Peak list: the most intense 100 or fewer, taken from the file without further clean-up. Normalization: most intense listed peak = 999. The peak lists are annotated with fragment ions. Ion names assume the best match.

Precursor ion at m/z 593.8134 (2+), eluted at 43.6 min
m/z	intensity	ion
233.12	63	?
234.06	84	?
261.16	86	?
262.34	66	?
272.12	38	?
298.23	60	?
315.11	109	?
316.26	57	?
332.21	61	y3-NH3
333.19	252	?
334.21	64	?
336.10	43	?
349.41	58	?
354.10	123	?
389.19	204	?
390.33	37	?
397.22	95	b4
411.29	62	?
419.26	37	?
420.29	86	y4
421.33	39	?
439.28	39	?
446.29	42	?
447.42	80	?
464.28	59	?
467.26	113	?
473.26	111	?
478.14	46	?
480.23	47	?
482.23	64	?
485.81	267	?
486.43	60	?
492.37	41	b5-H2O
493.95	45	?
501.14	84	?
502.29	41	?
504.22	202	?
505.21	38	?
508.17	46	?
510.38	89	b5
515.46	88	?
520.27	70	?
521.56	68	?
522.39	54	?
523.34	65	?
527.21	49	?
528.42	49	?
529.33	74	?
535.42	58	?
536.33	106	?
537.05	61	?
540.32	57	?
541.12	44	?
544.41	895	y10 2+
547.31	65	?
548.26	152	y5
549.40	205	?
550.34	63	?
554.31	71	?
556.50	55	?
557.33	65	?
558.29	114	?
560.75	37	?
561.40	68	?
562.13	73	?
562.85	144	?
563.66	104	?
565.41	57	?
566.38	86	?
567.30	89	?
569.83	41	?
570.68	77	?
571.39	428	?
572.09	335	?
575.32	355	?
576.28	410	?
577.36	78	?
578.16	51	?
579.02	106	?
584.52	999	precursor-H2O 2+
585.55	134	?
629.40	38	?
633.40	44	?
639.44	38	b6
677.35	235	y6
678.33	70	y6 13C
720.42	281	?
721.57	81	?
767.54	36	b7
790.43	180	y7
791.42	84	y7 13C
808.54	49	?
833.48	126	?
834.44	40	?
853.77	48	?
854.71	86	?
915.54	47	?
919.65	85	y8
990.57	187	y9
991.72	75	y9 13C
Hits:
1. VPAEIEQASSR [0.90]
Formula: C49H83N15O19
Monoisotopic mass: 1185.5990 Da
Precursor mass error: +11.2 ppm
Bonds covered: 7 of 10
Taxon: Myxococcus xanthus
Measured neutral mass: 1185.612 Da

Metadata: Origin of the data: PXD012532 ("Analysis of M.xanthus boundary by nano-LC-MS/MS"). The analysed material came from Myxococcus xanthus DK 1622. Proteomics of Myxococcus xanthus colony boundaries formed between wild-type DK1622 and the incompatible immunity mutant ΔMXAN_0049 on agar plates. Cells from the boundary zone are compared with cells from non-boundary interaction zones (DK1622 against DK1622 and ΔMXAN_0049 against ΔMXAN_0049), with three biological replicates each. Digestion enzyme: trypsin. The measurements used LTQ Orbitrap Velos as the mass spectrometer and CID for fragmentation. MS2 resolution: low (0.5 m/z tolerance).